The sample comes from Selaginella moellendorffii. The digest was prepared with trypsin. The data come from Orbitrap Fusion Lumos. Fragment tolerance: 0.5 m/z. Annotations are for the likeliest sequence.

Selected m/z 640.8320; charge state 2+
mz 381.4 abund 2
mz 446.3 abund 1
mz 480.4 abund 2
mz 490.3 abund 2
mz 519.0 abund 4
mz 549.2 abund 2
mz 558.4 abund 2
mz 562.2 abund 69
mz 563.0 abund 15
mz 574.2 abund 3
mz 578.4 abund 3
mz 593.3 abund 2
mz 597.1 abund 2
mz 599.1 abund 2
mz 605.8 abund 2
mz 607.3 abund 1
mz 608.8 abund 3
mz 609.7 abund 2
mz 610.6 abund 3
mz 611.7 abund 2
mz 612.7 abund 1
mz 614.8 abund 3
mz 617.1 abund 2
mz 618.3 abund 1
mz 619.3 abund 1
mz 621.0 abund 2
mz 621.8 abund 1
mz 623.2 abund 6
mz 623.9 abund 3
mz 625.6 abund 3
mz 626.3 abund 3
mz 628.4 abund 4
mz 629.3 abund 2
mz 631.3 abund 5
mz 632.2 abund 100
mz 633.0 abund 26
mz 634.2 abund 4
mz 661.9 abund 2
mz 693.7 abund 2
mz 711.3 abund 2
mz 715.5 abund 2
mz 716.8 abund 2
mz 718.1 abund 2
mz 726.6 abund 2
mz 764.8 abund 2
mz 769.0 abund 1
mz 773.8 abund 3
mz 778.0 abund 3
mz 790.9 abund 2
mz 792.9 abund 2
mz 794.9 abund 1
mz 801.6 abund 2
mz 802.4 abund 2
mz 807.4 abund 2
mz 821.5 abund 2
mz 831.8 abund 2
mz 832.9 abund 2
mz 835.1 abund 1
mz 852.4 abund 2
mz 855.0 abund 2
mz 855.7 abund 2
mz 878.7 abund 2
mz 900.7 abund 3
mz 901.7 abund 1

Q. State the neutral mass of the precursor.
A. Applying (m/z − 1.00728) × 2 yields 1279.649 Da.

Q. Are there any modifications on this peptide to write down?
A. Yes, oxidation on M4.

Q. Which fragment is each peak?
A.
562.2 y10++
632.2 prec-H2O++

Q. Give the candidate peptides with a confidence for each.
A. ASPM[Oxidation]ADVLVFSK (0.90)

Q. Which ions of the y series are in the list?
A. y10.

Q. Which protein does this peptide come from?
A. Long-chain-fatty-acid--CoA ligase (SELMODRAFT_99821, D8RRN3), residues 369 to 380 (not unique: other genes encoding it, 1).

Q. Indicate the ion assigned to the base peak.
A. Peak m/z 632.2 -> prec-H2O++: the whole peptide after loss of water.